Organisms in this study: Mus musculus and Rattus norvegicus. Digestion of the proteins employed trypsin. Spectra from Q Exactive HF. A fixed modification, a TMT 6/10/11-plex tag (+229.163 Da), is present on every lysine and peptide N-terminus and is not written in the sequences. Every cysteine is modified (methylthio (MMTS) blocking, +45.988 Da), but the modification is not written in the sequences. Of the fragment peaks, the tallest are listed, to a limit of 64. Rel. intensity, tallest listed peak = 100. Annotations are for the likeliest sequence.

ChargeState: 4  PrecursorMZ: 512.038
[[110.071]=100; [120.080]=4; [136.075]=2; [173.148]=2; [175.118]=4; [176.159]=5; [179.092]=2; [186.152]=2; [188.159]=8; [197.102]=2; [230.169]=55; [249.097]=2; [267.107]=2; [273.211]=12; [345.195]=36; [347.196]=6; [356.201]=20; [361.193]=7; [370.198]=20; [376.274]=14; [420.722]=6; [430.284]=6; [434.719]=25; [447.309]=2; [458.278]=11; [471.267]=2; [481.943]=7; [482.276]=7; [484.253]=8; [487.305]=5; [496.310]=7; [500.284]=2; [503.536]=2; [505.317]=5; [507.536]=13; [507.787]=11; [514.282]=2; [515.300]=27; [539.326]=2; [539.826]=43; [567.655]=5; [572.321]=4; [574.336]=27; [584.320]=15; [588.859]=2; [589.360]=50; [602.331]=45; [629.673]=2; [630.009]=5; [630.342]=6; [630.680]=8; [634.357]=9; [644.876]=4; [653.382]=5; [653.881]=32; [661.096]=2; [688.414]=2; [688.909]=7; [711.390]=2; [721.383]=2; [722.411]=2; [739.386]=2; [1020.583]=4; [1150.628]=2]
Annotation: y_1 +K (376.274); y_2 +E (505.317); y_3 +E (634.357); y_4^2 +K (496.310); y_5^2 +S (539.826); y_6^2 +V (589.360); y_7^2 +E (653.881); y_8^2 +H (722.411); y_8^3 (481.943); y_11^3 +LGS (567.655); b_1 +D (345.195); b_2 +L (458.278); b_3 +G (515.300); b_4 +S (602.331); b_5 +H (739.386); b_5^2 (370.198); b_6^2 +E (434.719); b_7^2 +V (484.253); b_9^3 +SK (471.267); b_10^3 +E (514.282); y_7-H2O^2 (644.876); b_4-H2O (584.320); b_5-H2O (721.383); b_5-H2O^2 (361.193); a_2 (430.284); a_3 (487.305); a_4 (574.336); a_5 (711.390); prec-H2O^4 (507.536); prec-NH3^4 (507.787); int. HE-H2O (249.097); int. HE (267.107); imm(H) (110.071); whole tag (230.169); y_8^3 iso1 (482.276)
Plausible peptides: {"DLGSHEVSKEEK": "confident, 99%"}
Theoretical neutral mass: 2044.1409 Da
Backbone bonds with an ion: 11 of 11